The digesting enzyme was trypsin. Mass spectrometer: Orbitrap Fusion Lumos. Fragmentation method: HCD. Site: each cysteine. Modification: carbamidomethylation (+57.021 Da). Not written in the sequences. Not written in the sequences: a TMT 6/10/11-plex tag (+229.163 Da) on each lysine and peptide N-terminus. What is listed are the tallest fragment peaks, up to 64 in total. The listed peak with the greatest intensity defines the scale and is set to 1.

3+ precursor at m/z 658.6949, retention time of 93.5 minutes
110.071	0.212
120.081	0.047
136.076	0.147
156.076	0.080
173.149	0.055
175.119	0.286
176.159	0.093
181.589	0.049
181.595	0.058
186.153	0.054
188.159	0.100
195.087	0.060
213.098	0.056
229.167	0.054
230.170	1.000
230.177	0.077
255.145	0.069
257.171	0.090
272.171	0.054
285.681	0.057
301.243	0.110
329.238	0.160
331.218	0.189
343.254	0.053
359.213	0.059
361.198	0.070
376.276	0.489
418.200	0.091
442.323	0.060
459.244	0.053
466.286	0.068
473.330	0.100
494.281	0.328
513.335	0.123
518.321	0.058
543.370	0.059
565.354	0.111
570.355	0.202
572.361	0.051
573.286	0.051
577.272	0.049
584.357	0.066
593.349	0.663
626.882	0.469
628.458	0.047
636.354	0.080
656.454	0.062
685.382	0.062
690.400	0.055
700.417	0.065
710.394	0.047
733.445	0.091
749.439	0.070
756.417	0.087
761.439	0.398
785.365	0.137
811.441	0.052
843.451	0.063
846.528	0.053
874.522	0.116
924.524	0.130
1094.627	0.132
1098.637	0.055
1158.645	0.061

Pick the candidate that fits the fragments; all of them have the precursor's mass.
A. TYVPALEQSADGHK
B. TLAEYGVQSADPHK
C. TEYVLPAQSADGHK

A, i.e. TYVPALEQSADGHK. Matched fragment ions of the b and y series: 14 for A, 4 for B and 9 for C.

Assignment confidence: confident
Peak labels: imm H (110.071), imm Y (136.076), internal GH (195.087), tag ion (230.170), y2²⁺ (257.171), y3²⁺ (285.681), b1 (331.218), y1 (376.276), a2 (466.286), b2 (494.281), y2 (513.335), a3 (565.354), y3 (570.355), b3 (593.349), y4 (685.382), b4 (690.400), a5 (733.445), y5 (756.417), b5 (761.439), y6 (843.451), a6 (846.528), b6 (874.522)